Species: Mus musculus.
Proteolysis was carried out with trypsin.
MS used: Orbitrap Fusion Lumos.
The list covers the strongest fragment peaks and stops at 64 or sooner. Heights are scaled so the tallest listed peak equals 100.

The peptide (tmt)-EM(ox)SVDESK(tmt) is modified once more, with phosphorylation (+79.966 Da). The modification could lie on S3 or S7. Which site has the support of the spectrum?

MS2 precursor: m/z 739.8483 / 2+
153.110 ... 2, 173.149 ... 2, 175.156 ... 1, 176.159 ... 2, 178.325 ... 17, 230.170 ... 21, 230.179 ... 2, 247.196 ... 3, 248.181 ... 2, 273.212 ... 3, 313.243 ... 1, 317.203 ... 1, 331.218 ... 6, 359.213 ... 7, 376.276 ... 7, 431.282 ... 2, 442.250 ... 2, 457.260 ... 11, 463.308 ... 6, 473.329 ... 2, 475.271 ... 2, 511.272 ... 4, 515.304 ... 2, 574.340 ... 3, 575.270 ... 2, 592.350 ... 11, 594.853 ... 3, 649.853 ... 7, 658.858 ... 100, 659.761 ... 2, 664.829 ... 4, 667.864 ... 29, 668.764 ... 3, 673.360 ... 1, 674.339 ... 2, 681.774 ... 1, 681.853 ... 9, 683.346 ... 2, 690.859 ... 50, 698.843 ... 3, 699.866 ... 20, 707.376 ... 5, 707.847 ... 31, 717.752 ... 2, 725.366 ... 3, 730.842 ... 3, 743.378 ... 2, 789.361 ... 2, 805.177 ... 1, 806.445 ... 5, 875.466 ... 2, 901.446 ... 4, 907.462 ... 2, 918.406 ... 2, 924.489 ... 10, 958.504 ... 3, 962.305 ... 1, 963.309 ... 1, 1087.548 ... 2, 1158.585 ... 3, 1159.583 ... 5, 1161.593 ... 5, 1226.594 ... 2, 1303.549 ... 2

The position is S3, as in (tmt)-EM(ox)S(ph)VDESK(tmt). Evidence: y2 at 463.308, y3 at 592.350 and y5 at 806.445. Fits S3. Does not fit S7.

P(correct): 99%
Fragment matches:
- cleaved tag, 230.17
- a1, 331.22
- b1, 359.21
- y1, 376.28
- b2-CH4SO, 442.25
- y2, 463.31
- y3-H2O, 574.34
- b3-H3PO4, 575.27
- y3, 592.35
- b4-H3PO4, 674.34
- precursor-H3PO4 2+, 690.86
- y4, 707.38
- precursor-CH4SO 2+, 707.85
- precursor-H2O 2+, 730.84
- b5-H3PO4, 789.36
- y5, 806.45
- y6-H3PO4, 875.47
- b6-H3PO4, 918.41